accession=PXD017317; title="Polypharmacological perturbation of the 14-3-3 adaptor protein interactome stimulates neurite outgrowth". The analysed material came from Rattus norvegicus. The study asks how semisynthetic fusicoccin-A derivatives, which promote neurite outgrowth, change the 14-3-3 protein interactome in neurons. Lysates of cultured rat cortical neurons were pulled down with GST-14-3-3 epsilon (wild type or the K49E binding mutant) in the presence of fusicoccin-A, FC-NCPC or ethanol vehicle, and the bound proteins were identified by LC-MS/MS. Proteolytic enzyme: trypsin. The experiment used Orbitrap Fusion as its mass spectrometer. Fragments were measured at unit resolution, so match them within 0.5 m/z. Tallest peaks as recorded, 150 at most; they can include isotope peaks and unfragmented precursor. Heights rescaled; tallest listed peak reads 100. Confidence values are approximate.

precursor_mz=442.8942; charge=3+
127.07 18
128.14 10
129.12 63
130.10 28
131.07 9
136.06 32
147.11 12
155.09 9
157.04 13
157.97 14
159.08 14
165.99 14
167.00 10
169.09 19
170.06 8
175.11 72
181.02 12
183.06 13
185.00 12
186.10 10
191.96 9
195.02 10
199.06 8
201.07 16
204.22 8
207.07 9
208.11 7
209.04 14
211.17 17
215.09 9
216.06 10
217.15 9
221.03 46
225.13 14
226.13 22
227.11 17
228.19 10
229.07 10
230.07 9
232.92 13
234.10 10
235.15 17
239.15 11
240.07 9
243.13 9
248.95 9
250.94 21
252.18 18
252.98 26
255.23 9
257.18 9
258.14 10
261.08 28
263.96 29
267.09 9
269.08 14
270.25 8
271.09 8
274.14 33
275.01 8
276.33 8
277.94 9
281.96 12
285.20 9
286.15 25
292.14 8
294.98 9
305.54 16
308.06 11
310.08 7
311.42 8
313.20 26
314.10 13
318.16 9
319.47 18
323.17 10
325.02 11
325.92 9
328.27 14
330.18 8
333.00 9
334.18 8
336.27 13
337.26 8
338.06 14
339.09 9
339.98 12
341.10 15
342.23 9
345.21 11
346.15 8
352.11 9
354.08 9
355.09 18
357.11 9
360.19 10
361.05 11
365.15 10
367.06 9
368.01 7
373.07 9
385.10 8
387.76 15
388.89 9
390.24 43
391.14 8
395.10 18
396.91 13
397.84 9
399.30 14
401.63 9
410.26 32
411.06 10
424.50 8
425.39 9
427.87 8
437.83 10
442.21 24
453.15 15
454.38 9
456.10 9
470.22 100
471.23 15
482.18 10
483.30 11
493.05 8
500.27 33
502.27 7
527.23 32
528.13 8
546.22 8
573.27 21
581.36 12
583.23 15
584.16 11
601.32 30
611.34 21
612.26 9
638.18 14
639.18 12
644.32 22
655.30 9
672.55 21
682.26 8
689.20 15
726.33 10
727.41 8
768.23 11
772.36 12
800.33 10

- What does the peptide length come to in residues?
  Residue count: 11.

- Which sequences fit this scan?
  RALEMAQHSQR
Certainty: almost certain

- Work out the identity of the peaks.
  129.12 is a_1; 175.11 is y_1; 390.24 is y_3; 391.14 is y_3 isotope; 470.22 is b_4; 471.23 is b_4 isotope; 527.23 is y_4; 528.13 is y_4 isotope; 601.32 is b_5; 655.30 is y_5; 726.33 is y_6; 800.33 is b_7